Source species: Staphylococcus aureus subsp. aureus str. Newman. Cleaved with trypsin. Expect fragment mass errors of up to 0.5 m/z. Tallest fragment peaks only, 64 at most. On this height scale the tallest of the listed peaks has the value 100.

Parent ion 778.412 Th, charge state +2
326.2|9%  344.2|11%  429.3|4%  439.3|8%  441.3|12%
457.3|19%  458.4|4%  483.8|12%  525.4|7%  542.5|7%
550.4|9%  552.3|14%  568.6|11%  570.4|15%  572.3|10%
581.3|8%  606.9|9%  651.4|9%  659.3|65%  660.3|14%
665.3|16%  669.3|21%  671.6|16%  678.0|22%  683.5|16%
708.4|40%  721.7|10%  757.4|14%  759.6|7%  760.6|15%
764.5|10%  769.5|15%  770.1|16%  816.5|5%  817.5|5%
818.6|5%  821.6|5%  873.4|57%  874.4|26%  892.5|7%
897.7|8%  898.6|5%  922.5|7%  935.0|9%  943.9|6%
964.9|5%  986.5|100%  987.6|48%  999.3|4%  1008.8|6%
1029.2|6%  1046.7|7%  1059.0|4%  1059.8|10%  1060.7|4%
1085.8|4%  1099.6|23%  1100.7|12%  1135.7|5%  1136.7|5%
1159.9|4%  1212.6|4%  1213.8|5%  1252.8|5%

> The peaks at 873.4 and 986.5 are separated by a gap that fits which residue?
The match is leucine or isoleucine (L/I): gap 113.1, residue mass 113.1.

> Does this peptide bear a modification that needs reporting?
No modification to report.

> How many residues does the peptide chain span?
The peptide has 13 residues.

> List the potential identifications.
LTELILVDSMHER (0.99)

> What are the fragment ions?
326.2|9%[b3-H2O]  344.2|11%[b3]  429.3|4%[a4]  439.3|8%[b4-H2O]  441.3|12%[y3]
457.3|19%[b4]  458.4|4%[b4 13C]  483.8|12%[?]  525.4|7%[?]  542.5|7%[a5]
550.4|9%[y9++]  552.3|14%[b5-H2O]  568.6|11%[?]  570.4|15%[b5]  572.3|10%[y4]
581.3|8%[?]  606.9|9%[y10++]  651.4|9%[?]  659.3|65%[y5]  660.3|14%[y5 13C]
665.3|16%[?]  669.3|21%[?]  671.6|16%[y11++]  678.0|22%[?]  683.5|16%[b6]
708.4|40%[?]  721.7|10%[?]  757.4|14%[y6-NH3]  759.6|7%[?]  760.6|15%[?]
764.5|10%[b7-H2O]  769.5|15%[precursor-H2O++]  770.1|16%[?]  816.5|5%[?]  817.5|5%[?]
818.6|5%[?]  821.6|5%[?]  873.4|57%[y7]  874.4|26%[y7 13C]  892.5|7%[?]
897.7|8%[b8]  898.6|5%[b8 13C]  922.5|7%[?]  935.0|9%[?]  943.9|6%[?]
964.9|5%[?]  986.5|100%[y8]  987.6|48%[y8 13C]  999.3|4%[?]  1008.8|6%[?]
1029.2|6%[?]  1046.7|7%[?]  1059.0|4%[?]  1059.8|10%[?]  1060.7|4%[?]
1085.8|4%[?]  1099.6|23%[y9]  1100.7|12%[y9 13C]  1135.7|5%[?]  1136.7|5%[?]
1159.9|4%[?]  1212.6|4%[y10]  1213.8|5%[?]  1252.8|5%[b11]